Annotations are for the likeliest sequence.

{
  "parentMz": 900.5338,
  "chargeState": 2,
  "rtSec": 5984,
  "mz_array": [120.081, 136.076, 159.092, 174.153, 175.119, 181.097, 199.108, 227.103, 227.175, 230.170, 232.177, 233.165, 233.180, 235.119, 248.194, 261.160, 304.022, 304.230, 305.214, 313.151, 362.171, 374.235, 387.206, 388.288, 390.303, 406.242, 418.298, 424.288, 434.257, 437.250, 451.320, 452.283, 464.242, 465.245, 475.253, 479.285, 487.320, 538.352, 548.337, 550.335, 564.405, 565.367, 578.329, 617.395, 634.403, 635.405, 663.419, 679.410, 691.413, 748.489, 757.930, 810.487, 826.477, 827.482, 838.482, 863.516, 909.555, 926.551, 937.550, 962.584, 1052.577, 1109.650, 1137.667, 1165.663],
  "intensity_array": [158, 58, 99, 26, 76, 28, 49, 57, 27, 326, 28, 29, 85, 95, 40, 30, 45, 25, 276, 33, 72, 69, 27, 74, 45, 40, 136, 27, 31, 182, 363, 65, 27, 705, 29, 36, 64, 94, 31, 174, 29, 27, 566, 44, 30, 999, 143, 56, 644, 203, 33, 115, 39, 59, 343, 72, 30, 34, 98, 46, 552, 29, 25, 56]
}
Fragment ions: 451.320: y1 +K[+304.2071] | 538.352: y2 +S | 635.405: y3 +P | 748.489: y4 +I | 863.516: y5 +D | 962.584: y6 +V | 1109.650: y7 +F | 465.245: b1 +[+304.2071]-C[+57.0215] | 578.329: b2 +L | 691.413: b3 +L | 838.482: b4 +F | 937.550: b5 +V | 1052.577: b6 +D | 1165.663: b7 +I | 617.395: y3-18 | 437.250: a1 | 550.335: a2 | 663.419: a3 | 810.487: a4 | 909.555: a5 | 1137.667: a7 | 227.175: LL internal | 233.165: LF-28 internal | 261.160: LF internal | 362.171: FVD internal | 475.253: LFVD internal | 120.081: imm. F | 305.214: cleaved tag
Sequence: [+304.2071]-C[+57.0215]LLFVDIPSK[+304.2071]
Conf.: confident, 99%
Next best: n/a
Explained intensity: 75%; Bonds covered: 9 of 9; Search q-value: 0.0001; From protein: Regucalcin (Rgn, Q03336); Protein positions: 28-37; Observed mass: 1799.053 Da

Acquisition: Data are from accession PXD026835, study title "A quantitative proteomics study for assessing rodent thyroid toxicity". Sample from Rattus norvegicus. Tissue lysed in RIPA buffer with inhibitors; SP3 digestion with trypsin; TMTpro 16-plex labelling; two fractions; nano-LC (UltiMate 3000, NanoMate ESI) on Q Exactive HF, top-15 data-dependent acquisition. Recorded for this sample: strain: Wistar (RjHan:WI), male; material: liver; fraction: 2. The peptides come from proteins digested with trypsin. Instrument: Q Exactive HF; fragmentation: HCD.